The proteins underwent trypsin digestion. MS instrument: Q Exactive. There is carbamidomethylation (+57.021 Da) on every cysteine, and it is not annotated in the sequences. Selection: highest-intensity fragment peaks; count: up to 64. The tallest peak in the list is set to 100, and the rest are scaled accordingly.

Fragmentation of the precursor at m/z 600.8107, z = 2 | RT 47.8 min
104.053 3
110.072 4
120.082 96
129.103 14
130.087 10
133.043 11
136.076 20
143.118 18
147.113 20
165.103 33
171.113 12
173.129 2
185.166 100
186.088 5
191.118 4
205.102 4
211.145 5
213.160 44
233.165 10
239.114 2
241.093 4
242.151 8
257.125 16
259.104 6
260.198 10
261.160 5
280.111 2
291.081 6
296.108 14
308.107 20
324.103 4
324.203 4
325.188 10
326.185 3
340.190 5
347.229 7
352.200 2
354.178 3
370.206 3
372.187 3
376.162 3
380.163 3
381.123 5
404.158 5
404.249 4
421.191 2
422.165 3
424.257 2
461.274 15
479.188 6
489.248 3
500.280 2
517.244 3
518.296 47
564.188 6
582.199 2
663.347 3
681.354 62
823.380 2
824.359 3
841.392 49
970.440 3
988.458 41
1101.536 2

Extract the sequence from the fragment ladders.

The precursor has m/z 600.8107 and charge 2+, which gives a neutral mass of 1199.607 Da.

Series: y; read from: C-terminus; start: water plus a proton (19.018):
y1 147.113: +128.095 = K
y2 260.198: +113.085 = L/I
y3 347.229: +87.031 = S
y4 404.249: +57.020 = G
y5 461.274: +57.025 = G
y6 518.296: +57.022 = G
y7 681.354: +163.058 = Y
y8 841.392: +160.038 = C(+57.02)
y9 988.458: +147.066 = F
y10 1101.536: +113.078 = L/I
Step from the last y ion to MH+: 99.08 = V

VLFCYGGGSIK is the matched peptide, and its calculated mass is 1199.601 Da. The steps do not tell L from I, so the letters chosen there are not shown by the ladders.

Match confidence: high
Explained peaks: 120.082 imm(F); 129.103 y1-H2O; 130.087 y1-NH3; 133.043 imm(C(cam)); 136.076 imm(Y); 147.113 y1; 185.166 a2; 213.160 b2; 233.165 LF-CO internal; 259.104 GGGS internal; 260.198 y2; 261.160 LF internal; 280.111 FC-CO internal; 296.108 CY-CO internal; 308.107 FC internal; 324.103 CY internal; 347.229 y3; 381.123 CYG internal; 404.249 y4; 421.191 y8(2+); 461.274 y5; 500.280 y6-H2O; 518.296 y6; 663.347 y7-H2O; 681.354 y7; 823.380 y8-H2O; 824.359 y8-NH3; 841.392 y8; 970.440 y9-H2O; 988.458 y9; 1101.536 y10